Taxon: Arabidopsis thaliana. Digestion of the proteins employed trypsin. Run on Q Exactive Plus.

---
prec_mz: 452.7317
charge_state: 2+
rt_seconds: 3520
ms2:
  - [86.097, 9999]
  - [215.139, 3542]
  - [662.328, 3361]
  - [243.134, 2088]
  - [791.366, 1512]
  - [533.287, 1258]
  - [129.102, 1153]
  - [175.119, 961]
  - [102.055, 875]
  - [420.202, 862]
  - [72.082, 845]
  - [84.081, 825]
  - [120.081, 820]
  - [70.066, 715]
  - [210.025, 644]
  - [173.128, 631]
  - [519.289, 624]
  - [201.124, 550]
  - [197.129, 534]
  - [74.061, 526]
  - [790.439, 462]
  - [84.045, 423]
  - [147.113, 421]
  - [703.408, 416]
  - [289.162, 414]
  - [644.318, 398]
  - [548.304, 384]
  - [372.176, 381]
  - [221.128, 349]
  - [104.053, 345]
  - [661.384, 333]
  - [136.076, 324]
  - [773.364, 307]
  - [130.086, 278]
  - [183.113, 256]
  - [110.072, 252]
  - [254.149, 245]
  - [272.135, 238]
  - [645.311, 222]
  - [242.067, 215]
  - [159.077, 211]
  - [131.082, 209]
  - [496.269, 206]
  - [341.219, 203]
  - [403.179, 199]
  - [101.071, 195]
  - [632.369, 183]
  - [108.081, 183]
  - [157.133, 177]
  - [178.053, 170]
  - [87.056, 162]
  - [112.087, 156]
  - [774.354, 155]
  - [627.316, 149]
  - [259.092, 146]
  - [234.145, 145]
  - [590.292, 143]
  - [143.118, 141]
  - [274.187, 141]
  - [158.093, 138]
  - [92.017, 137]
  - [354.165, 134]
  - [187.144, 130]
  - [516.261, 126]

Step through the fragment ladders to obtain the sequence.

Precursor at m/z 452.7317 and 2+, hence neutral mass 903.449 Da.

Beginning at water plus a proton (19.018), read the y ions from the C-terminus:
y1 175.119: +156.101 = R
y2 289.162: +114.043 = N
y3 420.202: +131.040 = M
y4 533.287: +113.085 = L/I
y5 662.328: +129.041 = E
y6 791.366: +129.038 = E
Subtract the last y ion from the whole peptide (MH+): 113.09 = L/I

b-ion ladder, read starting at the N-terminus, from a single proton (1.007):
b2 243.134: +242.127 = perhaps E + L/I, or K + N (order unknown)
b3 372.176: +129.042 = E

This spectrum was matched to LEELMNR, which has a computed mass of 903.448 Da. Note that the steps do not separate L from I.

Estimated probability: 99%
Labelled peaks: {"Imm-L/I": 86.097, "a2": 215.139, "y5": 662.328, "b2": 243.134, "y6": 791.366, "y4": 533.287, "y1": 175.119, "Imm-E": 102.055, "y3": 420.202, "Imm-E-H2O": 84.045, "y2": 289.162, "y5-H2O": 644.318, "b3": 372.176, "Imm-M": 104.053, "y6-H2O": 773.364, "y2-NH3": 272.135, "y3-NH3": 403.179, "Imm-N": 87.056, "Imm-R-NH3": 112.087, "int. EE": 259.092, "y1-NH3": 158.093, "b3-H2O": 354.165, "y4-NH3": 516.261}